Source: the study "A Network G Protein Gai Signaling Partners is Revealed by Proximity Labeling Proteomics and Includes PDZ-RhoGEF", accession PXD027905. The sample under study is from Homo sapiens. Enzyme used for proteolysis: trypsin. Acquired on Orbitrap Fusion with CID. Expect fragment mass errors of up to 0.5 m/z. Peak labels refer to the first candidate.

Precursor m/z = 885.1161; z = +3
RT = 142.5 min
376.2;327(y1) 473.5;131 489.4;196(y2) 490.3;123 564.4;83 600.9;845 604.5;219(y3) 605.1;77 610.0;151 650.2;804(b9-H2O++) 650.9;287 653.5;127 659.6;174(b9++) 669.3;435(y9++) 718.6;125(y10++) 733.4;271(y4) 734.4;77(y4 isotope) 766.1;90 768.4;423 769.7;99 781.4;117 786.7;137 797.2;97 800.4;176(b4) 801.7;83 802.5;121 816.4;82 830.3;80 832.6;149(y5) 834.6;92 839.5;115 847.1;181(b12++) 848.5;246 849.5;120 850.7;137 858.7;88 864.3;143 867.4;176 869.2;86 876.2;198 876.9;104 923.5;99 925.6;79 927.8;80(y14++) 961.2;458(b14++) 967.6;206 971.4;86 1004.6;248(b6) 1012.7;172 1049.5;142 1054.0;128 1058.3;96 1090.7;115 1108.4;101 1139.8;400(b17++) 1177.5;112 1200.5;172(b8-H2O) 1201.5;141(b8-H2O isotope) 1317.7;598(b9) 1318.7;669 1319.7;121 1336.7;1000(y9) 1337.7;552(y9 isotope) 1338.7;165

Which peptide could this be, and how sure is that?
#1 [+229.1629]-YDEYGFLTVPDYEVEDLK[+229.1629] (prob. 99%)

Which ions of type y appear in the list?
y1, y2, y3, y4, y5, y9, y10 and y14.